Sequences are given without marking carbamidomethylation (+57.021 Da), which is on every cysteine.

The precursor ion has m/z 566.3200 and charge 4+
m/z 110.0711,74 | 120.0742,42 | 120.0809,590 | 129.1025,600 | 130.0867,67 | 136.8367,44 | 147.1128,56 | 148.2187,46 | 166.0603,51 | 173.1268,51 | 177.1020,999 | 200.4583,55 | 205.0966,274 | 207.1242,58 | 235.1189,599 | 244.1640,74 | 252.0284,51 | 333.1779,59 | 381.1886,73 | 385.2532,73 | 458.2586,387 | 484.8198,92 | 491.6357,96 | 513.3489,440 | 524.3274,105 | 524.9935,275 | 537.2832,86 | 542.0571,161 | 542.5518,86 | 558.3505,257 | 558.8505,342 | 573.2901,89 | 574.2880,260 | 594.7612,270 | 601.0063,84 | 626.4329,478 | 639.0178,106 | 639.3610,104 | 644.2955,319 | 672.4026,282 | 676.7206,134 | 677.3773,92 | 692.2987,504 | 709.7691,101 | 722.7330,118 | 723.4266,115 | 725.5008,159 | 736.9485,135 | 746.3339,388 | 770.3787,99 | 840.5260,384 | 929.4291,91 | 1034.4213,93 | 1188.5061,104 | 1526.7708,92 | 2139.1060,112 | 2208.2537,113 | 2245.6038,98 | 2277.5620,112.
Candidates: {"PHIDNDVKLDFKDVLLRPK": "99%"}
Monoisotopic mass: 2261.2532 Da; Precursor error: -1.0 ppm; Matched intensity: 52%; Backbone bonds with an ion: 13 of 18; From protein: GMP reductase 2 (GMPR2, Q9P2T1); Position in protein: 2-20
Matched peaks: {"H immonium": 110.0711, "F immonium": 120.0809, "y1-H2O": 129.1025, "y1-NH3": 130.0867, "y1": 147.1128, "a2": 207.1242, "b2": 235.1189, "y2": 244.1640, "y8^2+": 484.8198, "y4": 513.3489, "y13^3+": 524.3274, "y18^4+": 542.0571, "y9^2+": 558.3505, "y9^2+ iso1": 558.8505, "b10^2+": 574.2880, "y5": 626.4329, "y16^3+": 639.0178, "y11^2+": 672.4026, "y17^3+": 676.7206, "b6": 692.2987, "y6": 725.5008, "y7": 840.5260}

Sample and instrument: Biological source: Homo sapiens. Proteins were proteolysed with trypsin. The technique used to fragment the peptides was HCD.